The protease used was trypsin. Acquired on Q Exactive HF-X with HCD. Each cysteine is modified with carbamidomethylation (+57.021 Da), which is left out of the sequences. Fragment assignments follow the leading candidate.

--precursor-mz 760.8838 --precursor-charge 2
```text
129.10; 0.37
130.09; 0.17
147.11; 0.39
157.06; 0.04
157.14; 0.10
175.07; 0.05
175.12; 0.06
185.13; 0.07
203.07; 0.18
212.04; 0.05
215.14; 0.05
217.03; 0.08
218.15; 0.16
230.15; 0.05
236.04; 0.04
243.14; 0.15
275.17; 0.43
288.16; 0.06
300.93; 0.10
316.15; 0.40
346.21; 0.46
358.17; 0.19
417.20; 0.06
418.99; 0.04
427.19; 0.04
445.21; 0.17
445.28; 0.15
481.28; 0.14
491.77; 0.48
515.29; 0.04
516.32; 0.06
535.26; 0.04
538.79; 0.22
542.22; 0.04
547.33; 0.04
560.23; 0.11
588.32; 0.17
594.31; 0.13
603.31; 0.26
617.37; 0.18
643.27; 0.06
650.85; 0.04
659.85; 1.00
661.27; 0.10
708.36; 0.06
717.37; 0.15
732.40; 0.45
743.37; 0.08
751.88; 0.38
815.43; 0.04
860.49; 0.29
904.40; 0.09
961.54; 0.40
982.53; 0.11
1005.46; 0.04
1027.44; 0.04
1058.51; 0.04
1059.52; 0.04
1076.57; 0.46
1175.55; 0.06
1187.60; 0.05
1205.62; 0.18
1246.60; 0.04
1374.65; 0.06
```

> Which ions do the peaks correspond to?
[(129.10, "y1-H2O"), (130.09, "y1-NH3"), (147.11, "y1"), (175.07, "a2"), (203.07, "b2"), (215.14, "internal LE-CO"), (218.15, "y2"), (230.15, "internal TK"), (243.14, "internal LE"), (275.17, "y3"), (288.16, "a3"), (316.15, "b3"), (346.21, "y4"), (358.17, "internal DLE"), (427.19, "b4-H2O"), (445.28, "y5"), (481.28, "y10^2"), (516.32, "y6"), (538.79, "y11^2"), (542.22, "b5-H2O"), (560.23, "b5"), (594.31, "y12-H2O^2"), (603.31, "y12^2"), (617.37, "y7"), (643.27, "b6-H2O"), (650.85, "y13-H2O^2"), (659.85, "y13^2"), (661.27, "b6"), (708.36, "y14-H2O^2"), (717.37, "y14^2"), (732.40, "y8"), (751.88, "precursor-H2O^2"), (860.49, "y9"), (904.40, "b8"), (961.54, "y10"), (1005.46, "b9"), (1076.57, "y11"), (1175.55, "b11"), (1187.60, "y12-H2O"), (1205.62, "y12"), (1246.60, "b12"), (1374.65, "b14")]

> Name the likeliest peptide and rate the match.
SDLEDTKDTAVAGAK (prob. 99%)

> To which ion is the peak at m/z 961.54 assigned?
mz=961.54; ion=y10; description=the last 10 residues (TKDTAVAGAK), charge 1+

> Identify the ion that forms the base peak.
The ion y13^2 gives the peak at m/z 659.85; it corresponds to the last 13 residues (LEDTKDTAVAGAK), charge 2+.